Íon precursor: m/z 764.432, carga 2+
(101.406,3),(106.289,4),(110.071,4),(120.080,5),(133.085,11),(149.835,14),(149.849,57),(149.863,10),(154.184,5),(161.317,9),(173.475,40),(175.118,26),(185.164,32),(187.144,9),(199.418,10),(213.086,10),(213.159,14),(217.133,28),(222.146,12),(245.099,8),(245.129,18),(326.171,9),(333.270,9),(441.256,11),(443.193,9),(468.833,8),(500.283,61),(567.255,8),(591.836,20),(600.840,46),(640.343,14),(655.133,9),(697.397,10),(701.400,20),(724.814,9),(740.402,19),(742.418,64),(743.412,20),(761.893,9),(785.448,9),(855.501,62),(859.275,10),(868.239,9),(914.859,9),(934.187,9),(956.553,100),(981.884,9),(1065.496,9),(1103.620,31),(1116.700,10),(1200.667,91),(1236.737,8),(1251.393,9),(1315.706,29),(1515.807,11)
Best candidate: VLDPFTIK(gg)PLDR 0.99
Monoisotopic mass: 1526.8457 Da
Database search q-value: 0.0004
Species: Mus musculus
Order taken from the database: V1-L2, P9-D11
Fragment assignments:
- y1+, 175.118
- y4+, 500.283
- y5+, 742.418
- y6+, 855.501
- y7+, 956.553
- y8+, 1103.620
- y9+, 1200.667
- y9++, 600.840
- y10+, 1315.706
- b2+, 213.159
- y9-H2O++, 591.836
- a2+, 185.164
- internal DP, 213.086
- internal PF-CO, 217.133
- internal PF, 245.129
- internal LDP, 326.171
- internal PFTIK(gg), 701.400
- imm(F), 120.080

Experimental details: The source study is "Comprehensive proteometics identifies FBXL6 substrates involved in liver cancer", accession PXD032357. Derived from Mus musculus. Sample details: material: liver tissue; health: hepatocellular carcinoma. Digestion protease: trypsin. The measurements used Orbitrap Fusion as the mass spectrometer and HCD for fragmentation.